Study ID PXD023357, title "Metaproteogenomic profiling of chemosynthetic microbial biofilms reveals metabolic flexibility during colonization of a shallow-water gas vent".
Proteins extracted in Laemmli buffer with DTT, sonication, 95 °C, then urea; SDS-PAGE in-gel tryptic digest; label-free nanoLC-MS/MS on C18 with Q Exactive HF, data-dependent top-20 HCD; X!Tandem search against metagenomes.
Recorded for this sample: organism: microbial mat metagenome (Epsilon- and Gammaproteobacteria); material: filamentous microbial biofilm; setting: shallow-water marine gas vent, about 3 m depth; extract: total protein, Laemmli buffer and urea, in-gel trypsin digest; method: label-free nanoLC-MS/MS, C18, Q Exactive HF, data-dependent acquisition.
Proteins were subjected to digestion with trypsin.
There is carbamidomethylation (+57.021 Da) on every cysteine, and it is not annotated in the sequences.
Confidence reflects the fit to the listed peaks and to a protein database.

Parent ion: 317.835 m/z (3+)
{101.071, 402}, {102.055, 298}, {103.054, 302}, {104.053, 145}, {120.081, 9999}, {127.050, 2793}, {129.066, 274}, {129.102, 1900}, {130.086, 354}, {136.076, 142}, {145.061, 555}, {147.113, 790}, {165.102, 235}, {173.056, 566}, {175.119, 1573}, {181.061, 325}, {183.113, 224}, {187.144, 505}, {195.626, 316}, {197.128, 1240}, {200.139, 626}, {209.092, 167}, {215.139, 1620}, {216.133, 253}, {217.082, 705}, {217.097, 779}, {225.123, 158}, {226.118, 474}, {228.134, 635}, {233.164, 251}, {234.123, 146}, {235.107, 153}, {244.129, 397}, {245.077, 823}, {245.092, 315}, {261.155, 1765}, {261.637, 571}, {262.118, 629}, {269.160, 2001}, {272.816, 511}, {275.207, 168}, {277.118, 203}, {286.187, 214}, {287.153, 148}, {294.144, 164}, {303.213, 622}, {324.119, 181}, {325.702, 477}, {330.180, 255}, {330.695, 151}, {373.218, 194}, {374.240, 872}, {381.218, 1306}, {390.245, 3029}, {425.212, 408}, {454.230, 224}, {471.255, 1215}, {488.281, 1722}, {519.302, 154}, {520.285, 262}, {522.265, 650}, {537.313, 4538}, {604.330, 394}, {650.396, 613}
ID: GDEIFSKR
Probability correct: 99%
Competing matches: n/a
PTMs: none | Calculated monoisotopic mass: 950.4821 Da | Matched intensity: 54% | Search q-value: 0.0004 | Stretches of unproven order: G1-D2
Assignments:
{101.071, 402} unknown, {102.055, 298} immonium E, {103.054, 302} unknown, {104.053, 145} unknown, {120.081, 9999} immonium F, {127.050, 2793} unknown, {129.066, 274} unknown, {129.102, 1900} unknown, {130.086, 354} unknown, {136.076, 142} unknown, {145.061, 555} a(2), {147.113, 790} unknown, {165.102, 235} unknown, {173.056, 566} b(2), {175.119, 1573} y(1), {181.061, 325} unknown, {183.113, 224} unknown, {187.144, 505} unknown, {195.626, 316} y(3)^2, {197.128, 1240} unknown, {200.139, 626} unknown, {209.092, 167} unknown, {215.139, 1620} unknown, {216.133, 253} int. SK, {217.082, 705} int. DE-CO, {217.097, 779} int. FS-H2O, {225.123, 158} unknown, {226.118, 474} unknown, {228.134, 635} unknown, {233.164, 251} unknown, {234.123, 146} unknown, {235.107, 153} int. FS, {244.129, 397} unknown, {245.077, 823} int. DE, {245.092, 315} unknown, {261.155, 1765} unknown, {261.637, 571} unknown, {262.118, 629} unknown, {269.160, 2001} y(4)^2, {272.816, 511} unknown, {275.207, 168} unknown, {277.118, 203} unknown, {286.187, 214} y(2)-NH3, {287.153, 148} unknown, {294.144, 164} unknown, {303.213, 622} y(2), {324.119, 181} unknown, {325.702, 477} y(5)^2, {330.180, 255} unknown, {330.695, 151} unknown, {373.218, 194} y(3)-NH3, {374.240, 872} unknown, {381.218, 1306} y(6)-H2O^2, {390.245, 3029} y(3), {425.212, 408} unknown, {454.230, 224} unknown, {471.255, 1215} unknown, {488.281, 1722} unknown, {519.302, 154} y(4)-H2O, {520.285, 262} y(4)-NH3, {522.265, 650} unknown, {537.313, 4538} y(4), {604.330, 394} unknown, {650.396, 613} y(5)